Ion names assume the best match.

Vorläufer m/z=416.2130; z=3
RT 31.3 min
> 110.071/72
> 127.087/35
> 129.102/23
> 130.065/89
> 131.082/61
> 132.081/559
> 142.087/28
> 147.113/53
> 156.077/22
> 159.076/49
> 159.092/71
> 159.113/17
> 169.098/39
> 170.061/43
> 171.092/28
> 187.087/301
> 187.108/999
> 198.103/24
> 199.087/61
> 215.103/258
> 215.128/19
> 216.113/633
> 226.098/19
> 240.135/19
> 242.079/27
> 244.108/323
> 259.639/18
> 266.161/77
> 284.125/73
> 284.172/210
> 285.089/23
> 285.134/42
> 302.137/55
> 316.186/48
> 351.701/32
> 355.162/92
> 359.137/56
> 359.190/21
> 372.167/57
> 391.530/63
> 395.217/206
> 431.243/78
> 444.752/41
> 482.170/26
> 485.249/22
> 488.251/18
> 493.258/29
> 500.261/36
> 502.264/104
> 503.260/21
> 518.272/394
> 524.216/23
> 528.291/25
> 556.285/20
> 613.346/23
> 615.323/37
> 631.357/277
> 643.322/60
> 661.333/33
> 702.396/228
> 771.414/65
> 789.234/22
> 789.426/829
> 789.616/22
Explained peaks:
147.113,y1 +K
284.172,y2 +H
431.243,y3 +F
518.272,y4 +S
259.639,y4 2+
631.357,y5 +L
316.186,y5 2+
702.396,y6 +A
351.701,y6 2+
789.426,y7 +S
395.217,y7 2+
444.752,y8 2+ +V
502.264,y9 2+ +D
244.108,b2 +GW
359.137,b3 +D
129.102,y1-H2O
266.161,y2-H2O
500.261,y4-H2O
613.346,y5-H2O
771.414,y7-H2O
493.258,y9-H2O 2+
226.098,b2-H2O
216.113,a2
131.082,int. SA-CO
159.076,int. SA
159.113,int. VS-CO
169.098,int. VS-H2O
187.108,int. VS
215.103,int. DV
284.125,int. DVS-H2O
285.134,int. FH
302.137,int. DVS
359.190,int. SALS
372.167,int. SFH
485.249,int. LSFH
110.071,H immonium
159.092,W immonium
Shortlist:
1. GWDVSALSFHK - very strong, 99%
Modifications: none
Chemical formula: C58H83N15O16
Error: +2.4 ppm
Explained intensity: 76%
Backbone bonds with an ion: 9 of 10
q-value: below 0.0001
Source protein: Enoyl-[acyl-carrier-protein] reductase [NADH] (Celly_3288, F0RF88)

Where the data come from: The study's record names Cellulophaga lytica and Pseudosulfitobacter pseudonitzschiae. Sample conditions: material: cells from agar colonies; medium: RMAR agar (1.2% agar). Cleaved with trypsin. Mass spectrometer Orbitrap Exploris 480, fragmentation HCD.